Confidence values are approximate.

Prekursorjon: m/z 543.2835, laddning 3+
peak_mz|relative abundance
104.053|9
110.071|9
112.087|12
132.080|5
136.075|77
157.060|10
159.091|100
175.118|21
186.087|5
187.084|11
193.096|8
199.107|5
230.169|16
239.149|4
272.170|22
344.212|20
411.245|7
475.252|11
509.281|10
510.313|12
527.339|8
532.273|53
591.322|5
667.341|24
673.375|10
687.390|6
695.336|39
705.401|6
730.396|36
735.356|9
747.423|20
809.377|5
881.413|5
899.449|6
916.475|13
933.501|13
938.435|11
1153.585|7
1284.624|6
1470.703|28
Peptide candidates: {"(tmt)-NMGYWGYVRPR": 0.99}
Mods: a TMT 6/10/11-plex tag on the N-terminus
Elemental formula: C72[13C]4H111N20[15N]O17S
Calculated mass: 1626.8292 Da
Error: -0.3 ppm
Share of listed intensity explained: 81%
Bond coverage: 9 of 10
Protein: 2-oxoglutarate dehydrogenase complex component E1 (NEMVEDRAFT_v1g189628, A7SGK7)
Protein's organism: Nematostella vectensis
Observed mass: 1626.829 Da
Residues whose order the peaks leave open: V8-R9
Annotated peaks:
175.118	y1
272.170	y2
527.339	y4
747.423	y6
933.501	y7
1153.585	y9
1284.624	y10
344.212	b1
475.252	b2
532.273	b3
695.336	b4
881.413	b5
938.435	b6
411.245	y3-NH3
510.313	y4-NH3
673.375	y5-NH3
730.396	y6-NH3
916.475	y7-NH3
667.341	a4
104.053	M immonium
112.087	R-NH3 immonium
136.075	Y immonium
159.091	W immonium
230.169	whole tag

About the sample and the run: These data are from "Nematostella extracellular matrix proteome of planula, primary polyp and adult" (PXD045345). Sample source (organism): Nematostella vectensis. Conditions of this sample: material: decellularized mesoglea (extracellular matrix). Proteins were proteolysed with trypsin. The instrument in this experiment was Q Exactive.